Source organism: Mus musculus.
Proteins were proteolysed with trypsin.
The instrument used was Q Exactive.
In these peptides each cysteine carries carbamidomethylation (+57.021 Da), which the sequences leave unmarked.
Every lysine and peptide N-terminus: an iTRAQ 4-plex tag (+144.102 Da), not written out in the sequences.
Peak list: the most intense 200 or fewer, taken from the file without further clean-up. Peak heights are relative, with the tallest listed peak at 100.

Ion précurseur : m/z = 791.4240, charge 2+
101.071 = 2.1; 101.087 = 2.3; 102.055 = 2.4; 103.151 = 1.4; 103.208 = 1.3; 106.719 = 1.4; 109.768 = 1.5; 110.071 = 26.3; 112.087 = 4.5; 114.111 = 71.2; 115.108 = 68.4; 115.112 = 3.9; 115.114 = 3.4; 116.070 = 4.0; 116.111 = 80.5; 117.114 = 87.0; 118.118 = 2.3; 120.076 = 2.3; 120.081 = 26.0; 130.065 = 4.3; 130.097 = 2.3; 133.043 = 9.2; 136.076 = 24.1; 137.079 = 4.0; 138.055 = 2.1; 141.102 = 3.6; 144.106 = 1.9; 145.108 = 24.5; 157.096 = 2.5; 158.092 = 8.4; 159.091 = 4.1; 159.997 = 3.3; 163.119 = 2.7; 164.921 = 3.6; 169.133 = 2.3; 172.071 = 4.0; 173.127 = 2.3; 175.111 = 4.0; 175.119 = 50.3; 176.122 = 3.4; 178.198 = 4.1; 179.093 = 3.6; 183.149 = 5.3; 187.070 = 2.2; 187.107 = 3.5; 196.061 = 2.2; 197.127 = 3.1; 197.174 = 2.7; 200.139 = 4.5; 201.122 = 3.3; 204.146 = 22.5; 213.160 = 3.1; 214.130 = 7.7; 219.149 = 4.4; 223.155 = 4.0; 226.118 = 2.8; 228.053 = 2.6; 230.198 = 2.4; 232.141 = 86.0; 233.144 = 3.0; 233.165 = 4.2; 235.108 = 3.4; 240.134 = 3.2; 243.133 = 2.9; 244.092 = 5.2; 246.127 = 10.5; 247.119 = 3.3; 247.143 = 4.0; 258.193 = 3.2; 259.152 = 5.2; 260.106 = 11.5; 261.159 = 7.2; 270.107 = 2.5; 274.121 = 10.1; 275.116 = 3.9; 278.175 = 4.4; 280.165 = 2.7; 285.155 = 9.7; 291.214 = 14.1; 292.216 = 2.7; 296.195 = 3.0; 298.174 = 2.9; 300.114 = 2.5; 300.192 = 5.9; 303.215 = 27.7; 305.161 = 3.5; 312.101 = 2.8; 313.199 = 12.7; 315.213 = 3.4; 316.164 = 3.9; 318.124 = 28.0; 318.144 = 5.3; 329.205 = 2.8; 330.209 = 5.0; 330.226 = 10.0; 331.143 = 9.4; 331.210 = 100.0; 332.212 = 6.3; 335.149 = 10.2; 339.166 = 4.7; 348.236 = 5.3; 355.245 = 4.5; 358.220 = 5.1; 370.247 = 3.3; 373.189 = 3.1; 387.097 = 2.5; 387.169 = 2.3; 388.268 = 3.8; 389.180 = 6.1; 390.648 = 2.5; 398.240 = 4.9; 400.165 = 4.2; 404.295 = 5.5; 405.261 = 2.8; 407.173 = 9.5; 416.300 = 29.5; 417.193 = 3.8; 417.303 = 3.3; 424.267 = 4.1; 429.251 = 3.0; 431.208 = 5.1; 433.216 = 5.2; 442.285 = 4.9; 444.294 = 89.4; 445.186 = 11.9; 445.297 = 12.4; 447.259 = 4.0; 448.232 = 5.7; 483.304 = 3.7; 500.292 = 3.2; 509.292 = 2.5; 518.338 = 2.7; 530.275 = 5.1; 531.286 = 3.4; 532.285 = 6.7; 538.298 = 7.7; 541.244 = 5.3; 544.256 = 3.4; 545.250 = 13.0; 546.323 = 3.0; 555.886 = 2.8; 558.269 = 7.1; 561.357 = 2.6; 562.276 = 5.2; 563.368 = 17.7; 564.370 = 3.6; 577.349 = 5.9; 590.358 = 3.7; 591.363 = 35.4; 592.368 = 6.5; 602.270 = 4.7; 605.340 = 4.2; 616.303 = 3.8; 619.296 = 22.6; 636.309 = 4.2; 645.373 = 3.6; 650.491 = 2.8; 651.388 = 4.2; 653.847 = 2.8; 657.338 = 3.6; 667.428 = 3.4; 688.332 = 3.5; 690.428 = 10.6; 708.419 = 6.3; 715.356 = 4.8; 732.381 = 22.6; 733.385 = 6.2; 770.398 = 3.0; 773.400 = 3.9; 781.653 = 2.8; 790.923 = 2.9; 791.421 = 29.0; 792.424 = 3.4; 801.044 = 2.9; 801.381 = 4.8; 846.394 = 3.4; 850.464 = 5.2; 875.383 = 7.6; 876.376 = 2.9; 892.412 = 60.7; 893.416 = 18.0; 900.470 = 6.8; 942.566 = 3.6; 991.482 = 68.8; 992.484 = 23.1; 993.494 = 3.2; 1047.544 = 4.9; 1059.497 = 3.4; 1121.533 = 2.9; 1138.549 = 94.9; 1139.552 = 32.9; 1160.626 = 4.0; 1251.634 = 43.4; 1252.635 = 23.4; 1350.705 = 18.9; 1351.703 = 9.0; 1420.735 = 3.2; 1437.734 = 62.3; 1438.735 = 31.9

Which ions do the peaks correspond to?
y1 at 175.119, y2 at 335.149, y3 at 448.232, y4 at 562.276, y5 at 619.296, y6 at 732.381, y7 at 892.412, y8 at 991.482, y9 at 1138.549, y10 at 1251.634, y11 at 1350.705, b1 at 232.141, b2 at 331.210, b3 at 444.294, b4 at 591.363, b5 at 690.428, b6 at 850.464, y1-NH3 at 158.092, y2-NH3 at 318.124, y3-NH3 at 431.208, y4-NH3 at 545.250, y5-NH3 at 602.270, y6-NH3 at 715.356, y7-NH3 at 875.383, b2-H2O at 313.199, a1 at 204.146, a2 at 303.215, a3 at 416.300, a4 at 563.368, precursor++ at 791.421, internal GN at 172.071, internal VL at 213.160, internal FV-CO at 219.149, internal LF-CO at 233.165, internal CL-CO at 246.127, internal FV at 247.143, internal VC at 260.106, internal LF at 261.159, internal CL at 274.121, internal LGN at 285.155, internal CLG at 331.143, internal VCL at 373.189, internal LGNI at 398.240, internal FVC at 407.173, internal CLGN at 445.186, R-NH3 immonium at 112.087, F immonium at 120.081, C(cam) immonium at 133.043, tag ion at 145.108, tag reporter at 114.111, tag reporter at 115.108, tag reporter at 115.112, tag reporter at 115.114, tag reporter at 116.111, tag reporter at 117.114, tag reporter isotope at 118.118, y1 isotope at 176.122, b1 isotope at 233.144, b2 isotope at 332.212, a3 isotope at 417.303, b3 isotope at 445.297, a4 isotope at 564.370, b4 isotope at 592.368, y6 isotope at 733.385, y7 isotope at 893.416, y8 isotope at 992.484, y8 2nd isotope at 993.494, y9 isotope at 1139.552, y10 isotope at 1252.635, y11 isotope at 1351.703

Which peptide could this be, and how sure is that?
SVLFVCLGNICR
ID confidence: high

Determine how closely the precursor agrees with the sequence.
m/z (calc) = 791.4217; error = +2.9 ppm.

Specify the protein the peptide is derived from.
Low molecular weight phosphotyrosine protein phosphatase (Acp1, Q9D358), residues 8 to 19.